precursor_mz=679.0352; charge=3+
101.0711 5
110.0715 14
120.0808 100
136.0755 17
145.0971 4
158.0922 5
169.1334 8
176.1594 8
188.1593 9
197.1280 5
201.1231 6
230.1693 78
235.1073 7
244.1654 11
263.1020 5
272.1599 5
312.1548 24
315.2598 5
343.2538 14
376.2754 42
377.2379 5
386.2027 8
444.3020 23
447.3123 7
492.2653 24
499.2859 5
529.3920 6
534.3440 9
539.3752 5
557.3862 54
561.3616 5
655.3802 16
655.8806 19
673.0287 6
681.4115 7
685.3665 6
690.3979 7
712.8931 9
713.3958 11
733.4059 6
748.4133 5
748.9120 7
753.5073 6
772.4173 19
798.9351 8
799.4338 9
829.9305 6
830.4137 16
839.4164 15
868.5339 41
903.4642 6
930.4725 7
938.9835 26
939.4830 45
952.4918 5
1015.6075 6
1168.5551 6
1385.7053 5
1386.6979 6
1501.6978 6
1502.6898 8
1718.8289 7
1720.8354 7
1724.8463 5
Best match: unknown
Measured neutral mass: 2034.084 Da

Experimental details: The sample was sourced from Homo sapiens. The sample: strain: A549; material: cells; time: 3 days after transfection; medium: DMEM with 10% fetal calf serum; mixed conditions: siControl and siKMT9alpha knock-down, 4 replicates each. Protein cleavage by trypsin. Mass spectrometer: Q Exactive. Fragmentation method: HCD.